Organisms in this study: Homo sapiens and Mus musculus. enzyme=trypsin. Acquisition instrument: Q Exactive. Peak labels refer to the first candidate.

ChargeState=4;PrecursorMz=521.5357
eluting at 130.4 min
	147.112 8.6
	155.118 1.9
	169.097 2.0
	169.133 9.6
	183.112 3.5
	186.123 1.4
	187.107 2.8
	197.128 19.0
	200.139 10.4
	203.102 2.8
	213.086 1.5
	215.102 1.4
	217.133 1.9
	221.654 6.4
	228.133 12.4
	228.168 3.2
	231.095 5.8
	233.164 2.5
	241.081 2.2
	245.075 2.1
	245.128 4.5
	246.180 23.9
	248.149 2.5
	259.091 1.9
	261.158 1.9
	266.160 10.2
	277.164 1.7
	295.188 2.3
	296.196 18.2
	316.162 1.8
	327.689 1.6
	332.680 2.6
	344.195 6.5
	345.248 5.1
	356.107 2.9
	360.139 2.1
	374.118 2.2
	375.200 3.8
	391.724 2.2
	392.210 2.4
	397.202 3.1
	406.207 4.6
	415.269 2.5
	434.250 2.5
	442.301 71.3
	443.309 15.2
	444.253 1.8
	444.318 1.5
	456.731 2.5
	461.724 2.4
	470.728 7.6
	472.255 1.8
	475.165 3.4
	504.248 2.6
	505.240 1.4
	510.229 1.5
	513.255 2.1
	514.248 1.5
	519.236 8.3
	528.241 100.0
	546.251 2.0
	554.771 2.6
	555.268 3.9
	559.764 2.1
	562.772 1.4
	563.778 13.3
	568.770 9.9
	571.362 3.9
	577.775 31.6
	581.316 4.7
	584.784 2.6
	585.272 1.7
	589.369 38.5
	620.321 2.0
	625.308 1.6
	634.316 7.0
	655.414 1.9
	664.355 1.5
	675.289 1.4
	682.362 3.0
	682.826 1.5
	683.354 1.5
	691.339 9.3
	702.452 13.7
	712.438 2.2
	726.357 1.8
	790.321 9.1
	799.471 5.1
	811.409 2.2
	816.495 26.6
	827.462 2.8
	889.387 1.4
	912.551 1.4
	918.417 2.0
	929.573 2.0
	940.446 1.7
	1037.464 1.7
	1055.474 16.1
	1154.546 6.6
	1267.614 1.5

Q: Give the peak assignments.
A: b9²⁺ 528.241 | y4 442.301 | y5 589.369 | b10²⁺ 577.775 | y7 816.495 | y2 246.180 | internal PV 197.128 | internal PVV 296.196 | b9 1055.474 | y6 702.452 | internal LN 228.133 | internal LN-CO 200.139 | b2 266.160 | b10-H2O²⁺ 568.770 | internal PV-CO 169.133 | b12²⁺ 691.339 | y1 147.112 | b9-H2O²⁺ 519.236 | b8²⁺ 470.728 | b11²⁺ 634.316 | b10 1154.546 | internal FPV 344.195 | y4²⁺ 221.654 | internal TE 231.095 | y7-NH3 799.471 | y3 345.248 | b5 581.316 | b7²⁺ 406.207 | internal FP 245.128 | internal NIF 375.200 | internal TEED 475.165 | y2-H2O 228.168 | b7-H2O²⁺ 397.202 | b6 682.362 | internal EED-H2O 356.107 | internal TE-CO 203.102 | internal DV-CO 187.107 | b6-H2O²⁺ 332.680 | b2-H2O 248.149 | internal IF-CO 233.164 | b4 434.250 | b8-H2O²⁺ 461.724 | y5²⁺ 295.188 | internal EE-H2O 241.081 | b7 811.409 | internal EED 374.118 | internal ED 245.075 | internal TEE 360.139 | internal PA 169.097 | internal PAFTE 546.251 | y8 929.573 | internal EE 259.091 | internal IF 261.158 | internal FP-CO 217.133 | internal NIFP 472.255 | internal PAF 316.162 | b8 940.446 | b9-H2O 1037.464 | b11-H2O²⁺ 625.308 | b12-NH3²⁺ 682.826 | internal TE-H2O 213.086 | b6-H2O 664.355 | internal DV 215.102 | y8-NH3 912.551

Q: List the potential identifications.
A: HKPAFTEEDVLNIFPVVK
P(correct): 0.99

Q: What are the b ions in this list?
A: b2, b4, b5, b6, b7, b8, b9, b10, b11 and b12.

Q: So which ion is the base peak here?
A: The ion b9²⁺ accounts for m/z 528.241: the first 9 residues (HKPAFTEED), charge 2+.